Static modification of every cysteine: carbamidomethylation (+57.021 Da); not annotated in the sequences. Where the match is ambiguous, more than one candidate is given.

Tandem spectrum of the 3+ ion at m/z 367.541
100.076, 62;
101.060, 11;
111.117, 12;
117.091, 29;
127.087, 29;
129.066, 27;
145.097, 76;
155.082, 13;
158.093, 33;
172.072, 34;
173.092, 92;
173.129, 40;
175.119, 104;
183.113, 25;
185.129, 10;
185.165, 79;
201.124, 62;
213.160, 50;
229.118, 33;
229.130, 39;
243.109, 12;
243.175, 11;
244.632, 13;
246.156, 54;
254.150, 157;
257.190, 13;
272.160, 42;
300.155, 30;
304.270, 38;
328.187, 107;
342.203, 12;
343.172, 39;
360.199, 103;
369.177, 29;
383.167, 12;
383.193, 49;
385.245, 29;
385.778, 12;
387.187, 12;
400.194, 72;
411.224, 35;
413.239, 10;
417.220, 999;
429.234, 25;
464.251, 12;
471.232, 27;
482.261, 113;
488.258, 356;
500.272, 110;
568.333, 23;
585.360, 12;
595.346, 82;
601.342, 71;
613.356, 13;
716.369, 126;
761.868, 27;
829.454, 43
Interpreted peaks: 175.119 y1 +R, 246.156 y2 +A, 360.199 y3 +N, 417.220 y4 +G, 488.258 y5 +A, 244.632 y5(2+), 601.342 y6 +L, 716.369 y7 +D, 829.454 y8 +L, 173.092 b2 +AT, 272.160 b3 +V, 385.245 b4 +L, 500.272 b5 +D, 613.356 b6 +L, 158.093 y1-NH3, 229.130 y2-NH3, 343.172 y3-NH3, 400.194 y4-NH3, 471.232 y5-NH3, 155.082 b2-H2O, 254.150 b3-H2O, 482.261 b5-H2O, 595.346 b6-H2O, 145.097 a2, 585.360 a6, 129.066 internal-AG, 172.072 internal-GN, 173.129 internal-TV-CO, 183.113 internal-TV-H2O, 185.129 internal-LA, 185.165 internal-VL-CO, 201.124 internal-TV, 213.160 internal-VL, 229.118 internal-LD, 243.109 internal-AGN, 300.155 internal-DLA, 328.187 internal-VLD, 342.203 internal-LDL, 413.239 internal-LDLA, 429.234 internal-TVLD
Interpretation: ATVLDLAGNAR
Estimated probability: 0.99
Runners-up: none found
Modifications: none
Monoisotopic mass: 1099.5986 Da
Matched intensity: 89%
Bond coverage: 9 of 10
Taxon: Homo sapiens
Order taken from the database: A1-T2

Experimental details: Origin (species): Homo sapiens. Conditions of this sample: strain: U2OS; material: cells; extract: SUMO-modified peptides enriched; method: Q Exactive HF, fractionated; fraction: fraction 4. Proteins were subjected to digestion with trypsin. The method of fragmentation was HCD.